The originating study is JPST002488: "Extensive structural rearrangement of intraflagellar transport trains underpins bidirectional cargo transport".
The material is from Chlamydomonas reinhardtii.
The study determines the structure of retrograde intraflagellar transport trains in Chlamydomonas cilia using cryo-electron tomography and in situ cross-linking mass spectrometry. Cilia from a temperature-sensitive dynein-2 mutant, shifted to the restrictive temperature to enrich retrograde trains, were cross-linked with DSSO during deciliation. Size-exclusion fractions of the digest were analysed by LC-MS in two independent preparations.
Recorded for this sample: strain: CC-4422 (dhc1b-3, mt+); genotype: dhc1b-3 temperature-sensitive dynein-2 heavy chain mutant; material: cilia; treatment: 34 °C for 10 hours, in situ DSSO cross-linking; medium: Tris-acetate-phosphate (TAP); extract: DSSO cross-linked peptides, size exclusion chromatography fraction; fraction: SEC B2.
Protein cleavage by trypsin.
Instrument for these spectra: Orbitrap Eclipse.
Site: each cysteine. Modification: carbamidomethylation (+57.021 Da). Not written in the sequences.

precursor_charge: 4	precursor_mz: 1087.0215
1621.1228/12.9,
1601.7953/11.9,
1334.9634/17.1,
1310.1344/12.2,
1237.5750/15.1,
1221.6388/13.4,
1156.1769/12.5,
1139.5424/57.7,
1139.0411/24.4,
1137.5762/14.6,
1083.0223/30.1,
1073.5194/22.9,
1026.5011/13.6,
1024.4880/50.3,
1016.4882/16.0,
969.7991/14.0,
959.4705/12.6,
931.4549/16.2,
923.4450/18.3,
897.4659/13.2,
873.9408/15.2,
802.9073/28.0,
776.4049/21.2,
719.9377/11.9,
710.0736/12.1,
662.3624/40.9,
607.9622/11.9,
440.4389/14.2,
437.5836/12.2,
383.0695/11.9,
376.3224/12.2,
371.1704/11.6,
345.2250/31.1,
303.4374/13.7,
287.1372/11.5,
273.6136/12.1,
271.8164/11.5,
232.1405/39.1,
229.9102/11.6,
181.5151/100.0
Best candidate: DGVKHPAVEHWSFIAADGVEMPLEEGTSAFITM[Oxidation]NPGYIGR
How sure: 0.90
Modifications: oxidation on M33; Mass error: -1.2 ppm; Explained intensity: 40%; Bond coverage: 10 of 39; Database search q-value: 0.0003; Measured neutral mass: 4344.057 Da; Order not shown by the fragments: D1-G18, V19-E20, P22-F30, P35-Y37, G39-R40
Peaks accounted for:
1621.1228/12.9 <?>,
1601.7953/11.9 <?>,
1334.9634/17.1 <?>,
1310.1344/12.2 <?>,
1237.5750/15.1 <?>,
1221.6388/13.4 <?>,
1156.1769/12.5 <?>,
1139.5424/57.7 <b21++ iso1>,
1139.0411/24.4 <b21++>,
1137.5762/14.6 <y10>,
1083.0223/30.1 <?>,
1073.5194/22.9 <b20++>,
1026.5011/13.6 <?>,
1024.4880/50.3 <y9>,
1016.4882/16.0 <?>,
969.7991/14.0 <?>,
959.4705/12.6 <b18++>,
931.4549/16.2 <?>,
923.4450/18.3 <y8>,
897.4659/13.2 <?>,
873.9408/15.2 <?>,
802.9073/28.0 <?>,
776.4049/21.2 <y7>,
719.9377/11.9 <?>,
710.0736/12.1 <?>,
662.3624/40.9 <y6>,
607.9622/11.9 <?>,
440.4389/14.2 <?>,
437.5836/12.2 <?>,
383.0695/11.9 <?>,
376.3224/12.2 <?>,
371.1704/11.6 <?>,
345.2250/31.1 <y3>,
303.4374/13.7 <?>,
287.1372/11.5 <?>,
273.6136/12.1 <?>,
271.8164/11.5 <?>,
232.1405/39.1 <y2>,
229.9102/11.6 <?>,
181.5151/100.0 <?>